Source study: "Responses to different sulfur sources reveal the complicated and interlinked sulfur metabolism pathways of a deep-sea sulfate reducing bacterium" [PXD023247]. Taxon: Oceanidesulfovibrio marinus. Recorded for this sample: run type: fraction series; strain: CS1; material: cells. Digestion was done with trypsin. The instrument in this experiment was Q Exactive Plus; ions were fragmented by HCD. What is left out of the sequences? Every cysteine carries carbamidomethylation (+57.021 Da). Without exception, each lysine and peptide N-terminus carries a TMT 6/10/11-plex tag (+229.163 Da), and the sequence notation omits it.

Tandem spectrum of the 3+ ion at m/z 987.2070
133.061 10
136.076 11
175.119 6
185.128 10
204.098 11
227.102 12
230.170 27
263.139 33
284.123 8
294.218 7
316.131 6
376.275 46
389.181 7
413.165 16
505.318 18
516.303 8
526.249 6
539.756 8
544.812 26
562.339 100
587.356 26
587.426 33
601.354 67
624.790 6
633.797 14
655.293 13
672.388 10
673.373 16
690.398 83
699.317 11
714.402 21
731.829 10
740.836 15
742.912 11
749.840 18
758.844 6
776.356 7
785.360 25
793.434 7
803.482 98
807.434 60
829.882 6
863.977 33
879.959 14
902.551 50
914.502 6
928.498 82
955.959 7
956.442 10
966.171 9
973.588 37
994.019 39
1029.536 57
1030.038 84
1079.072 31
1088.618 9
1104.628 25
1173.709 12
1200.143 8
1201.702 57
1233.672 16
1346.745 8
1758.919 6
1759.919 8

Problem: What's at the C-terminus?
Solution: K (lysine).

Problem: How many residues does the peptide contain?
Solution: It has 21 residues.

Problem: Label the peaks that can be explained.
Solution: y(1) +K 376.275, y(2) +E 505.318, y(3) +G 562.339, y(4) +Q 690.398, y(5) +I 803.482, y(7) +AV 973.588, y(8) +M 1104.628, y(9) +E 1233.672, y(10) +L 1346.745, y(14) 1758.919, y(14)^2 879.959, b(1) +K 587.426, b(1)^2 294.218, b(4) +PSM 902.551, b(5)^2 +E 516.303, b(6) +G 1088.618, b(6)^2 544.812, b(7) +L 1201.702, b(7)^2 601.354, b(9)^2 +PE 714.402, b(10)^2 +G 742.912, b(11)^2 +E 807.434, b(12)^2 +L 863.977, b(13)^2 +E 928.498, b(14)^2 +M 994.019, b(15)^2 +A 1029.536, b(16)^2 +V 1079.072, y(4)-H2O 672.388, y(4)-NH3 673.373, a(7) 1173.709, internal-PE 227.102, internal-PEG 284.123, internal-PSM 316.131, internal-PEGE 413.165, internal-PEGEL 526.249, internal-PEGELE 655.293, whole tag 230.170, b(15)^2 M+1 1030.038, y(14) M+1 1759.919

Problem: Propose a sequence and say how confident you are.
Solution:
1. KPSMEGLPEGELEMAVIQGEK (prob. 99%)

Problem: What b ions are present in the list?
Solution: b1, b4, b5, b6, b7, b9, b10, b11, b12, b13, b14, b15 and b16.

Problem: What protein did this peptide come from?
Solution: Methionine synthase (E8L03_04845, A0ABX6NCH0), residues 573 to 593; number of other genes with the same peptide: 1.

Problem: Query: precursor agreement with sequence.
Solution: Theoretical m/z = 987.2078, thus error = -0.8 ppm.